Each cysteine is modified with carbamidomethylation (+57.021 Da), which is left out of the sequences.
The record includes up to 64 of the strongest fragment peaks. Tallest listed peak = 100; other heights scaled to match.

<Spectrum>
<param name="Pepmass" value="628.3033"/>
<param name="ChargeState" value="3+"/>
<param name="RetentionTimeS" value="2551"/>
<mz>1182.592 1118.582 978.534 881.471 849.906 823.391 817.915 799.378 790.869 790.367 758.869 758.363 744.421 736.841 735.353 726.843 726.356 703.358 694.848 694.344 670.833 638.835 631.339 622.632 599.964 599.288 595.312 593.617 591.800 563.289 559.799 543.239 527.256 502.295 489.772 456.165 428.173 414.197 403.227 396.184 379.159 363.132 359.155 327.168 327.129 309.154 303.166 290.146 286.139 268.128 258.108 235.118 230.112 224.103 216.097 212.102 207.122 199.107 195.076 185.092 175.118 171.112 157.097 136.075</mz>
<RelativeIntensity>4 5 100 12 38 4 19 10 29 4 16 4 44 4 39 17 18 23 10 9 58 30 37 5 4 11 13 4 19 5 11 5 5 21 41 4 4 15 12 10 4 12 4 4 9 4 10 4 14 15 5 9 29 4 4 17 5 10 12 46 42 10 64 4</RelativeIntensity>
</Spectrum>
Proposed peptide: SPTQESAGM(+15.99)PHLEVLDR (almost certain, 99%)
Modifications: oxidation on M9 | Precursor mass error: -0.5 ppm | Backbone bonds with an ion: 14 of 16 | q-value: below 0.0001 | Observed mass: 1881.888 Da | Order taken from the database: S6-A7, P10-H11
Annotated peaks:
y8: 978.534
a2: 157.097
y12++: 670.833
b2: 185.092
y6: 744.421
y1: 175.118
y8++: 489.772
y13++: 735.353
y15++: 849.906
y5: 631.339
y12-CH4SO++: 638.835
y14-NH3++: 790.869
TQ internal: 230.112
y13-CH4SO++: 703.358
y4: 502.295
y10++: 591.800
y13-H2O++: 726.356
TQ-H2O internal: 212.102
y13-NH3++: 726.843
b3-H2O: 268.128
b4: 414.197
b3: 286.139
SAGM(+15.99) internal: 363.132
y3: 403.227
y16+++: 599.288
y10-CH4SO++: 559.799
b4-H2O: 396.184
PT-CO internal: 171.112
y14++: 799.378
PT internal: 199.107
PH internal: 235.118
QE internal: 258.108
y9++: 563.289
b5: 543.239
p-NH3+++: 622.632
PH-CO internal: 207.122
TQE internal: 359.155
PTQ-H2O internal: 309.154
y10: 1182.592
y2: 290.146
PTQ internal: 327.168
SAG internal: 216.097

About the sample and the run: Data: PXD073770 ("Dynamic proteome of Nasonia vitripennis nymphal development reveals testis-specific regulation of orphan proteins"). Organism(s): Nasonia vitripennis. Digest: trypsin. Which instrument? Q Exactive HF.